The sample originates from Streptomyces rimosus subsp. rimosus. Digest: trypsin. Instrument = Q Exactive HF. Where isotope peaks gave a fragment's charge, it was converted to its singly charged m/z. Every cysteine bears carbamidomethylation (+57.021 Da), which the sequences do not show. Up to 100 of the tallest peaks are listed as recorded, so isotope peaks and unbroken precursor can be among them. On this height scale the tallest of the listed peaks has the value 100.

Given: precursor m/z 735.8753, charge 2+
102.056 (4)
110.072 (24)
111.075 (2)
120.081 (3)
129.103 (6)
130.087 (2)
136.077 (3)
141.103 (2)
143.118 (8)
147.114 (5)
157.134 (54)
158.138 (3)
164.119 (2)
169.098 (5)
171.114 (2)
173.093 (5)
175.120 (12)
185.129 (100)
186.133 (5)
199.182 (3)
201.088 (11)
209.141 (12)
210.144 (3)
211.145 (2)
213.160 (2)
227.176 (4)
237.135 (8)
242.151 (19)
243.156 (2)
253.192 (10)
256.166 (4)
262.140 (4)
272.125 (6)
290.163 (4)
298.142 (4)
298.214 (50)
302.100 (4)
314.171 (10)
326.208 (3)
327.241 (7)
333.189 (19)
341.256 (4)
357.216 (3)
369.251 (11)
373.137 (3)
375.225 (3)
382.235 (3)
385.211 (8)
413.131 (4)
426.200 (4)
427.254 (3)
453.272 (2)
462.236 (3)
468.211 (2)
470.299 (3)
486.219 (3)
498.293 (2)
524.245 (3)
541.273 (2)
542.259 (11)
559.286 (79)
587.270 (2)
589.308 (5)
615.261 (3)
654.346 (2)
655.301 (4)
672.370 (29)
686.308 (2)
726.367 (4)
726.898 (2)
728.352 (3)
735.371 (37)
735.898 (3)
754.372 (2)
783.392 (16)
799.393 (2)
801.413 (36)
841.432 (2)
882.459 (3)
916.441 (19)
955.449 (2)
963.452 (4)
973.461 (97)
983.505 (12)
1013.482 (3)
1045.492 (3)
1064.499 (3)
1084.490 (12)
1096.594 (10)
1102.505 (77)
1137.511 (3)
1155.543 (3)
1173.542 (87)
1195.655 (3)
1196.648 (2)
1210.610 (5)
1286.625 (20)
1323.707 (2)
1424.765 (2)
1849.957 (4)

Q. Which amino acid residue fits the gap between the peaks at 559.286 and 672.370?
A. Gap of 113.084 observed, consistent with residue mass 113.084 for leucine or isoleucine (L/I).

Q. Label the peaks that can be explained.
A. b2 = 185.129, y9 = 973.461, y11 = 1173.542, y5 = 559.286, y10 = 1102.505, a2 = 157.134, b3 = 298.214, y7 = 801.413, y6 = 672.370, y12 = 1286.625, y3 = 333.189, y8 = 916.441, y10-H2O = 1084.490, y1 = 175.120, y5-NH3 = 542.259, b4 = 369.251, internal-AE = 201.088, internal-LAE = 314.171, b2 isotope = 186.133, internal-AE-CO = 173.093, immonium E = 102.056, a4 = 341.256, internal-LL = 227.176, internal-EGD = 302.100, a5 = 470.299, a2 isotope = 158.138, internal-LLAE = 427.254, internal-LL-CO = 199.182, y4 = 462.236, internal-AEGD = 373.137, b8 = 799.393, internal-LP = 211.145, y11²⁺ = 587.270, b5 = 498.293, y9-H2O = 955.449, y5-H2O = 541.273

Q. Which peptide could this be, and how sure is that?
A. ALLAEGDELPEGTR (prob. 99%)